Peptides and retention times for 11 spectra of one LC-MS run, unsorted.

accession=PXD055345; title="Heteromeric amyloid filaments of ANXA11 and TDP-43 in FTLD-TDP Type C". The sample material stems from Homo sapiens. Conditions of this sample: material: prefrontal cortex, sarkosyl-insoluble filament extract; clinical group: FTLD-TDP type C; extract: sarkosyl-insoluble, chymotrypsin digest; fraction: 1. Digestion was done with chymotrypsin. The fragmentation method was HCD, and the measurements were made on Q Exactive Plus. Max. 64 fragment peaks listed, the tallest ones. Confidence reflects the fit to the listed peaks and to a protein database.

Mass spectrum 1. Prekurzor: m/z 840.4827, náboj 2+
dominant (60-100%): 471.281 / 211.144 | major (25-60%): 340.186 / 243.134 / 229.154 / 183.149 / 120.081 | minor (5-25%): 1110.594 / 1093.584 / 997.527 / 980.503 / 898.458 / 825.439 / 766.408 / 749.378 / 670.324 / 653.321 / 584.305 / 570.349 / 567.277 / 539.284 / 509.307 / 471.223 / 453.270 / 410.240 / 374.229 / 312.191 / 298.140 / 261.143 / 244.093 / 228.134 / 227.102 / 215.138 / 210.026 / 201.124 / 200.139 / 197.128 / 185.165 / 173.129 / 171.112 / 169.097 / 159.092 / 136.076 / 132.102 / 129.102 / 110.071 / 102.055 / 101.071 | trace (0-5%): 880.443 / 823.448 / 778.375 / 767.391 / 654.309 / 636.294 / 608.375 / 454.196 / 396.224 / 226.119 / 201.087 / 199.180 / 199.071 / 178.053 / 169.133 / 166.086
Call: QVENISIGGVLVPLEL 99%
What each peak is: 471.281 y4, 243.134 y2-H2O, 340.186 internal PLE, 261.143 y2, 567.277 b5-NH3, 584.305 b5, 997.527 b10, 102.055 imm(E), 228.134 b2, 980.503 b10-NH3, 766.408 b7-H2O, 570.349 y5, 374.229 y3, 453.270 y4-H2O, 653.321 b6-H2O, 101.071 a1, 898.458 b9, 471.223 b4, 1110.594 b11, 132.102 y1, 1093.584 b11-NH3, 200.139 a2, 767.391 b7-NH3, 880.443 b9-H2O, 454.196 b4-NH3, 654.309 b6-NH3
tR = 98.6 min

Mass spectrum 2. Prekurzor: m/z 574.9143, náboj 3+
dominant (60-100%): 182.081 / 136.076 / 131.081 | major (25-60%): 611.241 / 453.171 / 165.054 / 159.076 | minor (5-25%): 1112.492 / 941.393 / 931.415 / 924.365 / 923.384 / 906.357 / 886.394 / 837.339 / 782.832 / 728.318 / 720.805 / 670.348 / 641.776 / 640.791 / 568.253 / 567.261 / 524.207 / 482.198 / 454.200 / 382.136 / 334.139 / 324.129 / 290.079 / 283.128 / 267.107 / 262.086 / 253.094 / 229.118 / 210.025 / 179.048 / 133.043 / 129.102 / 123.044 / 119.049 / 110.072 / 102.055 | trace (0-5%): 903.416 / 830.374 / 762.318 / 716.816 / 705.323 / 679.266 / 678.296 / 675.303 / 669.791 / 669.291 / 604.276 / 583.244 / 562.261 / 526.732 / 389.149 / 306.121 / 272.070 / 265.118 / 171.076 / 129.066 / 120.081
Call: SAADHEPESKVEC(+57.02)TY 99%
What each peak is: 131.081 a2, 136.076 imm(Y), 182.081 y1, 159.076 b2, 611.241 b6, 453.171 internal ADHE, 283.128 y2, 324.129 internal ADH, 1112.492 y9, 837.339 b8, 110.072 imm(H), 924.365 b9, 133.043 imm(C(cam)), 482.198 b5, 102.055 imm(E), 720.805 b13^2+, 267.107 internal HE, 782.832 y13^2+, 640.791 b12^2+, 886.394 y7, 906.357 b9-H2O, 262.086 internal C(+57.02)T, 382.136 internal DHE, 290.079 internal EC(+57.02), 567.261 b11-H2O^2+, 229.118 internal VE, 253.094 internal DH, 583.244 a6, 306.121 b6^2+, 265.118 y2-H2O, 762.318 b14-H2O^2+, 526.732 b10^2+, 389.149 internal VEC(+57.02), 272.070 internal EC(+57.02)-H2O
tR = 28.5 min

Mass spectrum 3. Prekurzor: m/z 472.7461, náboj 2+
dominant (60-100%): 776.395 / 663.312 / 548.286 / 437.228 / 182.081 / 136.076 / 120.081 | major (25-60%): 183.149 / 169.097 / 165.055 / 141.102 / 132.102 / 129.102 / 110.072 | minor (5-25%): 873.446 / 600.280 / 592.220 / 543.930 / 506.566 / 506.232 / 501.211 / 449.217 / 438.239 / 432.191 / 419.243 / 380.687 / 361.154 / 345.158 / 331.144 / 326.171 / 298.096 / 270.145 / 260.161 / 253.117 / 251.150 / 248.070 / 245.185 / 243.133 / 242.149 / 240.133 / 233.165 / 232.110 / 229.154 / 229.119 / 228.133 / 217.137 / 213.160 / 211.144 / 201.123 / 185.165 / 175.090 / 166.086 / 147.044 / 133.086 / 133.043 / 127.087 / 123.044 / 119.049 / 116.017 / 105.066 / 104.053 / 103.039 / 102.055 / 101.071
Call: APLDERML 99%
What each peak is: 663.312 y5, 437.228 y7^2+, 776.395 y6, 548.286 y4, 141.102 a2, 169.097 b2, 132.102 y1, 873.446 y7, 104.053 imm(M), 102.055 imm(E), 326.171 internal PLD, 419.243 y3
tR = 62.0 min

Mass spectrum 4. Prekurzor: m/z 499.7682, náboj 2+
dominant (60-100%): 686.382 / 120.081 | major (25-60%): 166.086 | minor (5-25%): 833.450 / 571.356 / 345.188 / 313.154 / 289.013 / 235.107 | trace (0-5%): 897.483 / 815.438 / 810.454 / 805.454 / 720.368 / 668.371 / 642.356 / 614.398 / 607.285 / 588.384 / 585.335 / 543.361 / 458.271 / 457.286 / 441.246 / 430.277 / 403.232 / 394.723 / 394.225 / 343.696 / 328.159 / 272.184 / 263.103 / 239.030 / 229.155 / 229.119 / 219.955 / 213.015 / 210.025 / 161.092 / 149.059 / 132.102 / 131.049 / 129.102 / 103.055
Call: TSRIIDFF 99%
What each peak is: 120.081 imm(F), 686.382 b6, 166.086 y1, 833.450 b7, 235.107 internal DF-CO, 571.356 b5, 313.154 y2, 345.188 b3, 458.271 b4, 543.361 a5, 805.454 a7, 263.103 internal DF, 343.696 b6^2+, 668.371 b6-H2O, 430.277 a4, 161.092 a2, 328.159 b3-NH3, 810.454 y6, 441.246 b4-NH3, 897.483 y7, 229.119 internal ID, 815.438 b7-H2O
tR = 95.0 min

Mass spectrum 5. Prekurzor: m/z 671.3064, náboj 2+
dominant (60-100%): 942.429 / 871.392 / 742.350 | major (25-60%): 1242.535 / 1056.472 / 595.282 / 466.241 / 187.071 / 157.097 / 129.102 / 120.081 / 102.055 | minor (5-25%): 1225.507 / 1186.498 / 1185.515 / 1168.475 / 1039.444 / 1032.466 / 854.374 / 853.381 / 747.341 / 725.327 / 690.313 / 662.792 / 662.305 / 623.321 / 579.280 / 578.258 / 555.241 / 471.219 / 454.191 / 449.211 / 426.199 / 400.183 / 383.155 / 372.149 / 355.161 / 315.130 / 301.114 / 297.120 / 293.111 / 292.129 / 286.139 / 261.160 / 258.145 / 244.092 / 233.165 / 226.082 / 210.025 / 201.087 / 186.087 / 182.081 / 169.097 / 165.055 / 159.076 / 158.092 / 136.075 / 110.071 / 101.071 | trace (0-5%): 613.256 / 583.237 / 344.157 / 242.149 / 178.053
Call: VGENAEFERQY 99%
What each peak is: 871.392 y6, 742.350 y5, 942.429 y7, 1056.472 y8, 157.097 b2, 1242.535 y10, 595.282 y4, 466.241 y3, 102.055 imm(E), 129.102 a2, 187.071 internal GE, 120.081 imm(F), 301.114 internal GEN, 286.139 b3, 182.081 y1, 383.155 b4-NH3, 244.092 internal EN, 372.149 internal GENA, 853.381 y6-H2O, 136.075 imm(Y), 226.082 internal EN-H2O, 454.191 b5-NH3, 1185.515 y9, 186.087 internal NA, 1225.507 y10-NH3, 471.219 b5, 662.792 prec-NH3^2+, 400.183 b4, 292.129 y2-H2O, 1039.444 y8-NH3, 725.327 y5-NH3, 854.374 y6-NH3, 449.211 y3-NH3, 293.111 y2-NH3, 1032.466 b9, 315.130 internal ENA, 662.305 prec-H2O^2+, 159.076 internal GE-CO, 297.120 internal ENA-H2O, 201.087 internal AE, 258.145 a3, 578.258 y4-NH3, 158.092 internal NA-CO, 101.071 imm(Q), 613.256 y10-NH3^2+, 583.237 b6-NH3
tR = 44.0 min

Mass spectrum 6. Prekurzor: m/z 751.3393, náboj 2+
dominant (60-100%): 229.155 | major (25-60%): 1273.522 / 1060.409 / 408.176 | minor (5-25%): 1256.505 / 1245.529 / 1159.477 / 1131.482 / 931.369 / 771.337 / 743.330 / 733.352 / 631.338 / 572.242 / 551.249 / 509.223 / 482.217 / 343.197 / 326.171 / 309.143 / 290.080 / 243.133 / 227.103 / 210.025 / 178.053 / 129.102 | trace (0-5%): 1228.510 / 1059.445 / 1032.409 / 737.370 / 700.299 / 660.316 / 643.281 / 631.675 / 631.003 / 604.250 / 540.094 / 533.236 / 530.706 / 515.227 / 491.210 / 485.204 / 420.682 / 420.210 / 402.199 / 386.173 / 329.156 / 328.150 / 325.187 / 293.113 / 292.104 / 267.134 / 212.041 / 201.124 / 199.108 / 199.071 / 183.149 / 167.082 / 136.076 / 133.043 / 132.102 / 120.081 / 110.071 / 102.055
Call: RGDQDAGAC(+57.02)EVNPL 99%
What each peak is: 229.155 y2, 1273.522 b12, 1060.409 b10, 1159.477 b11, 343.197 y3, 771.337 b8, 1245.529 a12, 1131.482 a11, 572.242 b5, 931.369 b9, 1256.505 b12-NH3, 326.171 y3-NH3, 290.080 internal C(+57.02)E, 643.281 b6, 329.156 b3, 1032.409 a10, 102.055 imm(E), 325.187 y3-H2O, 700.299 b7, 133.043 imm(C(cam)), 386.173 b8^2+, 132.102 y1, 530.706 b10^2+
tR = 47.6 min

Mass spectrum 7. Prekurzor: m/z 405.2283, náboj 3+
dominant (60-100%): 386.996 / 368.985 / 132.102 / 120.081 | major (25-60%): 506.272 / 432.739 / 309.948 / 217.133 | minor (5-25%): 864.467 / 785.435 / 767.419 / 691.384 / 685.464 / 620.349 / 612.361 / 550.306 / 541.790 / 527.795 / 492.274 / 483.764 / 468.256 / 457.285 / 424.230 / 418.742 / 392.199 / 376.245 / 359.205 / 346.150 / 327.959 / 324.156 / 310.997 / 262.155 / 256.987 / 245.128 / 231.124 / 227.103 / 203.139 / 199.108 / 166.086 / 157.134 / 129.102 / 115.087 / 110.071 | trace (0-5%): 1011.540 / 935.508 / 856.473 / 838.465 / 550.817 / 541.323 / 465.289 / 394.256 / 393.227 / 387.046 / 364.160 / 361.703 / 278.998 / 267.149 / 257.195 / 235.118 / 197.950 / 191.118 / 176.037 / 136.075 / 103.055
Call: KKHPEPFFAL 99%
What each peak is: 132.102 y1, 120.081 imm(F), 432.739 b7^2+, 506.272 b8^2+, 203.139 y2, 110.071 imm(H), 129.102 b2^2+, 864.467 b7, 541.790 b9^2+, 620.349 b5, 324.156 internal PEP, 359.205 b6^2+, 346.150 internal HPE-H2O, 392.199 internal PFF, 424.230 b7-NH3^2+, 376.245 b3-H2O, 257.195 b2, 394.256 b3, 364.160 internal HPE, 1011.540 b8
tR = 72.7 min

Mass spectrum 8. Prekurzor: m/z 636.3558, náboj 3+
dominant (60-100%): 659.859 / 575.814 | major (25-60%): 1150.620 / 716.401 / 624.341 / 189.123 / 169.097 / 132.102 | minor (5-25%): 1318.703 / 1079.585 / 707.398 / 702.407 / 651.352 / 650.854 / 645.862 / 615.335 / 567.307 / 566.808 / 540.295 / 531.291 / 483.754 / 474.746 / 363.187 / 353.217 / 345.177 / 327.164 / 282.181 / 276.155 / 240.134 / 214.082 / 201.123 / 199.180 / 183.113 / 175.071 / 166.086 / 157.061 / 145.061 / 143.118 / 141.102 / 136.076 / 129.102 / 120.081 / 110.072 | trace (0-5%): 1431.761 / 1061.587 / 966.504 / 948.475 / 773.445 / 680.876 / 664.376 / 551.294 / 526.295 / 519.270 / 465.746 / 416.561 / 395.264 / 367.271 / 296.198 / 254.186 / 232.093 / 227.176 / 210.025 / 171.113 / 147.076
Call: KAVDHINSTIAPALISSGL 99%
What each peak is: 659.859 b13^2+, 575.814 b11^2+, 716.401 b14^2+, 189.123 y2, 1150.620 b11, 169.097 internal AP, 624.341 b12^2+, 132.102 y1, 282.181 b3-NH3, 276.155 y3, 540.295 b10^2+, 1079.585 b10, 363.187 y4, 651.352 b13-NH3^2+, 240.134 internal APA, 650.854 b13-H2O^2+, 214.082 internal SSG-H2O, 345.177 y4-H2O, 483.754 b9^2+, 175.071 internal SS, 145.061 internal SG, 141.102 b3-H2O^2+, 474.746 b9-H2O^2+, 110.072 imm(H), 615.335 b12-H2O^2+, 201.123 internal IS, 531.291 b10-H2O^2+, 199.180 internal LI-CO, 707.398 b14-H2O^2+, 353.217 internal IAPA, 1318.703 b13, 567.307 b11-H2O^2+ M+1, 566.808 b11-H2O^2+, 183.113 b2-NH3, 157.061 internal SS-H2O, 147.076 internal SS-CO, 551.294 b5, 395.264 internal PALI, 966.504 b9, 227.176 internal LI, 664.376 b6, 232.093 internal SSG, 171.113 y2-H2O
tR = 91.5 min

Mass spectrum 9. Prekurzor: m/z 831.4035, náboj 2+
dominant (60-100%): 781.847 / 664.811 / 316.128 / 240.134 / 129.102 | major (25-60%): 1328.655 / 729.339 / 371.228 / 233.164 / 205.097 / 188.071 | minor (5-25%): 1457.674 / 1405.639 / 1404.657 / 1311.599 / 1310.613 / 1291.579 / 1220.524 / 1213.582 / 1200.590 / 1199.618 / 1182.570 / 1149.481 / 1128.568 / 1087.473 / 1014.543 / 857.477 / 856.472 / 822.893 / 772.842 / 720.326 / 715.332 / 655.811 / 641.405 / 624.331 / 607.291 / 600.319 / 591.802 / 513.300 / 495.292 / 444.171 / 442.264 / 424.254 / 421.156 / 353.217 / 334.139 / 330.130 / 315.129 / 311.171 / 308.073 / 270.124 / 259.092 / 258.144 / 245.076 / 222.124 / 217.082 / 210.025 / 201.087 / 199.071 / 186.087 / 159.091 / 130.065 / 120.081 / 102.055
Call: EKLAAKNMQNAEEW 99%
What each peak is: 316.128 y2-H2O, 240.134 b2-H2O, 205.097 y1, 371.228 b3, 1328.655 b12, 258.144 b2, 334.139 y2, 159.091 imm(W), 1291.579 y11, 1199.618 b11, 442.264 b4, 1014.543 b9, 1404.657 y12, 259.092 internal EE, 353.217 b3-H2O, 600.319 b11^2+, 102.055 a1, 513.300 b5, 822.893 prec-NH3^2+, 495.292 b5-H2O, 186.087 internal NA, 641.405 b6, 424.254 b4-H2O, 1220.524 y10, 201.087 internal AE, 330.130 internal AEE, 591.802 b11-NH3^2+, 315.129 internal NAE, 444.171 internal NAEE, 1182.570 b11-NH3, 1128.568 b10, 1149.481 y9
tR = 49.2 min

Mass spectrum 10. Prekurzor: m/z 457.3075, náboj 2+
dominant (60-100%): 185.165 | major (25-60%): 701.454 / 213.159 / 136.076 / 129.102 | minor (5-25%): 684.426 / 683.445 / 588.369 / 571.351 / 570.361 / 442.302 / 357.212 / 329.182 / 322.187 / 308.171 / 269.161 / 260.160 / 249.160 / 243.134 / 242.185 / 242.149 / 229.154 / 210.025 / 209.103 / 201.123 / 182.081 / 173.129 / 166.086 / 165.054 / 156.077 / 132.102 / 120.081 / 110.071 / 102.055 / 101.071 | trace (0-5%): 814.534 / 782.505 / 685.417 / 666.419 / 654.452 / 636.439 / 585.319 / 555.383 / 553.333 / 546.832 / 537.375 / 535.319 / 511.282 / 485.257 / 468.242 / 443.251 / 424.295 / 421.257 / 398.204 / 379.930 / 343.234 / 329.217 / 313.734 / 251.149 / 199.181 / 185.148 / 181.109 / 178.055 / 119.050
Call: VILKTVQL 99%
What each peak is: 185.165 a2, 701.454 y6, 213.159 b2, 132.102 y1, 242.149 y2-H2O, 243.134 y2-NH3, 242.185 internal LK, 570.361 y5-H2O, 684.426 y6-NH3, 260.160 y2, 588.369 y5, 173.129 internal TV-CO, 329.182 internal TVQ, 201.123 internal TV, 101.071 imm(Q), 442.302 internal LKTV, 571.351 y5-NH3, 683.445 y6-H2O, 537.375 b5-H2O, 443.251 y4-NH3, 654.452 b6, 343.234 internal LKT, 555.383 b5, 782.505 b7, 636.439 b6-H2O, 814.534 y7, 329.217 internal KTV
tR = 75.5 min

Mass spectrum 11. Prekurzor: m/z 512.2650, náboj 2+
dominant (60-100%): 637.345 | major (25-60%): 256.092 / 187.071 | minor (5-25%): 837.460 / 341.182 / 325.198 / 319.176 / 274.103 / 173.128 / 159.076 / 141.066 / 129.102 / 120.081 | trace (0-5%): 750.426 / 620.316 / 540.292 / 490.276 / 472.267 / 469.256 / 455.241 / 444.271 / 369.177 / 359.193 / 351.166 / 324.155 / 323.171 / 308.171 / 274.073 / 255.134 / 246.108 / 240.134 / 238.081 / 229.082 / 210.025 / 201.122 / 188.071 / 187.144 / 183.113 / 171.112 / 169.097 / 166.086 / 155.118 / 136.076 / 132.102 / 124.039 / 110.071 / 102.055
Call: GESLPARFF 99%
What each peak is: 637.345 y5, 256.092 b3-H2O, 187.071 b2, 274.103 b3, 319.176 y5^2+, 837.460 y7, 159.076 a2, 173.128 internal SL-CO, 120.081 imm(F), 325.198 internal PAR, 540.292 y4, 750.426 y6, 369.177 b4-H2O, 166.086 y1, 102.055 imm(E), 620.316 y5-NH3, 201.122 internal SL, 469.256 y3, 472.267 internal PARF, 183.113 internal SL-H2O, 169.097 internal PA, 246.108 a3
tR = 88.2 min